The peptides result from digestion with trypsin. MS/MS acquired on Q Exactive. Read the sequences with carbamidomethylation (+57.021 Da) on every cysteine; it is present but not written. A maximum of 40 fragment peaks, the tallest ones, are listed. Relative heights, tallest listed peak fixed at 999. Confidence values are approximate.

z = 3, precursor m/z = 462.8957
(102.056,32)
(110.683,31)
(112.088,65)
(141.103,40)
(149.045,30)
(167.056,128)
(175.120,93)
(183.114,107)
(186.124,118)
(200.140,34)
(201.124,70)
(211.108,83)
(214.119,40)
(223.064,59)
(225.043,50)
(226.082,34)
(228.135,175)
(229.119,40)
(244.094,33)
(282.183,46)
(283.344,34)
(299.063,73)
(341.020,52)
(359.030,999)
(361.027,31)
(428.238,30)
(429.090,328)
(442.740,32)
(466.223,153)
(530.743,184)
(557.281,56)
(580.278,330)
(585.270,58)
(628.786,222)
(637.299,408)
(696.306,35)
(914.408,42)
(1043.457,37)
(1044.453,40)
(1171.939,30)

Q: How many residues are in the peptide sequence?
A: The peptide is 11 residues long.

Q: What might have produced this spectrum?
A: {"INVENNEENRR": "confident, 99%"}

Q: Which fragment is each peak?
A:
- 175.120: y1
- 466.223: y7²⁺
- 530.743: y8²⁺
- 580.278: y9²⁺
- 637.299: y10²⁺
- 228.135: b2
- 428.238: y3-NH3
- 557.281: y4-NH3
- 914.408: y7-NH3
- 1043.457: y8-NH3
- 628.786: y10-NH3²⁺
- 211.108: b2-NH3
- 200.140: a2
- 186.124: internal NV-CO
- 201.124: internal VE-CO
- 214.119: internal NV
- 226.082: internal EN-H2O
- 229.119: internal VE
- 244.094: internal EN
- 102.056: imm E
- 112.088: imm R-NH3
- 1044.453: y8-NH3 13C